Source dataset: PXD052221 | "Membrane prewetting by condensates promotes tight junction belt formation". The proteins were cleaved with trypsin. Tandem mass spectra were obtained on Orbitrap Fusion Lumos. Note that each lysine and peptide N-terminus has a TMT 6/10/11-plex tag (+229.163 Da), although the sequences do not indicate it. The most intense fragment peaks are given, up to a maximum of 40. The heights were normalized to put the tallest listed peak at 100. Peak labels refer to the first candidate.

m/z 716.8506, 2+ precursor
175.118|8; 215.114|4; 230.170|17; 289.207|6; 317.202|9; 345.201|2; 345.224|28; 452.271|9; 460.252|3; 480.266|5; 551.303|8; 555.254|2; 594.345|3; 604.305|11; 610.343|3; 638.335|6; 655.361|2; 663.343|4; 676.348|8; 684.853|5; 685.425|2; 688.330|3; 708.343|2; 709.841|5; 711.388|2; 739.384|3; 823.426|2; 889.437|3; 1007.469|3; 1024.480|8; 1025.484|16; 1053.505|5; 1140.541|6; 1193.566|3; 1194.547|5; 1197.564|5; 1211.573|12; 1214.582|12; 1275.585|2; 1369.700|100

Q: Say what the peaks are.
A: 175.12 y1; 215.11 y2-NH3; 230.17 whole tag; 289.21 a1; 317.20 b1; 345.22 y3; 452.27 a2; 460.25 y4; 480.27 b2; 551.30 b3; 610.34 a4; 638.34 b4; 684.85 parent-CH4SO++; 708.34 parent-NH3++; 711.39 a5; 739.38 b5; 889.44 y9-CH4SO; 1024.48 b8-CH4SO

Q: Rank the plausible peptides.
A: {"SYASTM(ox)SDLGR": "near certain"}

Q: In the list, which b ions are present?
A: b1, b2, b3, b4 and b5.

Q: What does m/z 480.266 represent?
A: The peak at m/z 480.266 comes from b2, that is, the first 2 residues (SY), charge 1+.

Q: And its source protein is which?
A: Sorbin and SH3 domain containing 2 (SORBS2, A0A8C0RLV5), residues 1040 to 1050; it is shared, with other genes numbering 6.

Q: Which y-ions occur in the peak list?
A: y1, y3 and y4.